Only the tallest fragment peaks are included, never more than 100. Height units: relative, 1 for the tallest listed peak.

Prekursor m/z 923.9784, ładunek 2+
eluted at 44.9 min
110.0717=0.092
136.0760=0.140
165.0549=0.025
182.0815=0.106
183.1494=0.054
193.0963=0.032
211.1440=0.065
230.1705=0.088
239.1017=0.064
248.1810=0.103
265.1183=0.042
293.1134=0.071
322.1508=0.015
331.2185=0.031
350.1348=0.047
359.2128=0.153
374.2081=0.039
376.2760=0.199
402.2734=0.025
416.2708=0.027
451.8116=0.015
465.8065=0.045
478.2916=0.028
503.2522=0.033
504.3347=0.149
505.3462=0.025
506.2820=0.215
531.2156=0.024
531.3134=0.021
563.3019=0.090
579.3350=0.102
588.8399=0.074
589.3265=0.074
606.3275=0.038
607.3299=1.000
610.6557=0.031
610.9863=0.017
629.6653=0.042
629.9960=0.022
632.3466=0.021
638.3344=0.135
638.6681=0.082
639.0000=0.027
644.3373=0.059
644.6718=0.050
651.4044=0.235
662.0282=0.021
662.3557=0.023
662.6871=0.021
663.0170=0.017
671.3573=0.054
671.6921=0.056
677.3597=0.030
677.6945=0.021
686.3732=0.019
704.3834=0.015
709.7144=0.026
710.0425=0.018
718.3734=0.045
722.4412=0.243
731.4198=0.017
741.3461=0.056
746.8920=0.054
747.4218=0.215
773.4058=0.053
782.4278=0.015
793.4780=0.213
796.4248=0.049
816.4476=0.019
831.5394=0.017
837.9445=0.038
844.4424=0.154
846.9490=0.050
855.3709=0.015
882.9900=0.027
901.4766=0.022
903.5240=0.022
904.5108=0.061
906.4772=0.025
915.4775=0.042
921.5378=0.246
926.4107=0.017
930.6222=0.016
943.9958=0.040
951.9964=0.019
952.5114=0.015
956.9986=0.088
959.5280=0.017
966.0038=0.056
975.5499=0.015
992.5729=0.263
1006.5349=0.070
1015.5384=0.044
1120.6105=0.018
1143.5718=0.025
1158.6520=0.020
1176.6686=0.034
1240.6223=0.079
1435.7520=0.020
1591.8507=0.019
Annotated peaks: 376.2760 = y1 +K[TMT6plex] | 504.3347 = y2 +Q | 651.4044 = y3 +F | 722.4412 = y4 +A | 793.4780 = y5 +A | 921.5378 = y6 +Q | 992.5729 = y7 +A | 1143.5718 = y8 +C[Trioxidation] | 1240.6223 = y9 +P | 359.2128 = b1 +[TMT6plex]-E | 506.2820 = b2 +F | 607.3299 = b3 +T | 704.3834 = b4 +P | 855.3709 = b5 +C[Trioxidation] | 926.4107 = b6 +A | 904.5108 = y6-NH3 | 975.5499 = y7-NH3 | 686.3732 = b4-H2O | 331.2185 = a1 | 478.2916 = a2 | 579.3350 = a3 | 230.1705 = tag ion
ID: [TMT6plex]-EFTPC[Trioxidation]AQAAFQK[TMT6plex]
P(correct): 90%
PTMs: a TMT 6/10/11-plex tag on the N-terminus, trioxidation on C5 and a TMT 6/10/11-plex tag on K12
Calculated mass: 1845.9337 Da
Matched intensity: 49%
Cleavages seen: 11 of 11
Neutral mass: 1845.942 Da
Residues the ladder does not order: none

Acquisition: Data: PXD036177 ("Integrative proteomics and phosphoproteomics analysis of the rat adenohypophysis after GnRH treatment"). The sample comes from Rattus norvegicus. Conditions of this sample: material: adenohypophysis; multiplexed conditions: negative control and GnRH (gonadorelin) treated. Digestion of the proteins employed trypsin. The measurements used Q Exactive HF as the mass spectrometer and HCD for fragmentation.